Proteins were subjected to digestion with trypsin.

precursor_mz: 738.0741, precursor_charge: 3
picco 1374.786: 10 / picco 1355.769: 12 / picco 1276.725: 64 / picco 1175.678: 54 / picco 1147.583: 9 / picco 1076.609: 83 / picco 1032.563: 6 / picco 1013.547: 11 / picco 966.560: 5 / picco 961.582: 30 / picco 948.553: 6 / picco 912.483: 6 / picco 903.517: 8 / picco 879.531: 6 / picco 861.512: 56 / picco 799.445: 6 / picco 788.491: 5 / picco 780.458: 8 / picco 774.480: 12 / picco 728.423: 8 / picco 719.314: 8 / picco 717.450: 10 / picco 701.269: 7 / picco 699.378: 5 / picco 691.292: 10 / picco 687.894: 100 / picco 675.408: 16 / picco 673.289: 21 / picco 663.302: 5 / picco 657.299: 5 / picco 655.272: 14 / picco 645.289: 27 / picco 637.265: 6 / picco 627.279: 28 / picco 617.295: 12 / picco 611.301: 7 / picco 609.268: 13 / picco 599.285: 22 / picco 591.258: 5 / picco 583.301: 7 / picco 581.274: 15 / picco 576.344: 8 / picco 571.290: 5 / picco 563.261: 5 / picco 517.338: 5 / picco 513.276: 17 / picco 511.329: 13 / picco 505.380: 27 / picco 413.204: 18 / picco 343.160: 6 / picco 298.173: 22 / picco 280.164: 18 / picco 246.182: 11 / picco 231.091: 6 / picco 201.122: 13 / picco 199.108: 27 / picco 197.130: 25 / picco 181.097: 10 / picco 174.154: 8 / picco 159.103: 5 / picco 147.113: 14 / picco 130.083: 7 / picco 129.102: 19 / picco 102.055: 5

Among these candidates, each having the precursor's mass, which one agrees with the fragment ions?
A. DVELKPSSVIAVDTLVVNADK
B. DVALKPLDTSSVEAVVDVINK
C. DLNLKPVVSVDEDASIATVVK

Option: C; peptide: DLNLKPVVSVDEDASIATVVK.

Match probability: 99%
Labelled peaks:
m/z 147.113: y1
m/z 246.182: y2
m/z 517.338: y5
m/z 717.450: y7
m/z 788.491: y8
m/z 903.517: y9
m/z 1032.563: y10
m/z 1147.583: y11
m/z 343.160: b3
m/z 780.458: b7
m/z 879.531: b8
m/z 966.560: b9
m/z 129.102: y1-H2O
m/z 861.512: b8-H2O
m/z 948.553: b9-H2O
m/z 201.122: a2
m/z 102.055: imm(E)